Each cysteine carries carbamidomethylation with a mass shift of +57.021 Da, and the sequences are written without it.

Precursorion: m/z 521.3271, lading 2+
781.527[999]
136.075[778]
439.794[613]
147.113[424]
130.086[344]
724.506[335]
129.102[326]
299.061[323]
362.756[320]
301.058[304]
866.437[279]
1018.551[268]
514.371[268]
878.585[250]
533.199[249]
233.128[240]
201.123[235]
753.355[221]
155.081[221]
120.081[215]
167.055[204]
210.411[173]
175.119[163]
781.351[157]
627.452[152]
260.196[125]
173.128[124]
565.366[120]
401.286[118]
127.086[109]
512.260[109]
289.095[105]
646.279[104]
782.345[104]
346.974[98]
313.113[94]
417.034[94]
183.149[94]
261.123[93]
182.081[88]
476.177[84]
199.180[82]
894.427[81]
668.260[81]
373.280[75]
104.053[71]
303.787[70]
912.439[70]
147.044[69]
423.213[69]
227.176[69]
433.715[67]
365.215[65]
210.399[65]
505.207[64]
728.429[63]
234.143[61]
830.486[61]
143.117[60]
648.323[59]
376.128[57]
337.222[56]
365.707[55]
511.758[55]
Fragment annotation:
175.119: y1 +R
401.286: y3 +II
514.371: y4 +L
627.452: y5 +L
724.506: y6 +P
362.756: y6^2
781.527: y7 +G
878.585: y8 +P
439.794: y8^2
261.123: b2 +YP
233.128: a2
365.215: internal-PGPL
136.075: imm(Y)
Peptide: YPGPLLIIR
Estimated confidence: 0.99
Other candidates: none found
Chemical formula: C51H84N12O11
Monoisotopic mass: 1040.6383 Da
Backbone bonds with an ion: 7 of 8
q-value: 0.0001
Protein: Phosphatidylserine lipase ABHD16A-like (LOC116292902, A0A6P8HU10)
Neutral mass: 1040.640 Da
Stretches of unproven order: none

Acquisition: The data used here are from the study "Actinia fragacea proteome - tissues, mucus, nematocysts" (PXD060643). The sample was prepared from Actinia fragacea. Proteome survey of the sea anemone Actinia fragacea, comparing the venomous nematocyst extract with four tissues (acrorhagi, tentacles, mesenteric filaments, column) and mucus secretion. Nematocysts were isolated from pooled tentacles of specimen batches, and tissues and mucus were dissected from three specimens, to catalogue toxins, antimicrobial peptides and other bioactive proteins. The sample: material: nematocysts; extract: SDT buffer protein extract, trypsin digest. Protein cleavage by trypsin. The instrument used was Q Exactive HF.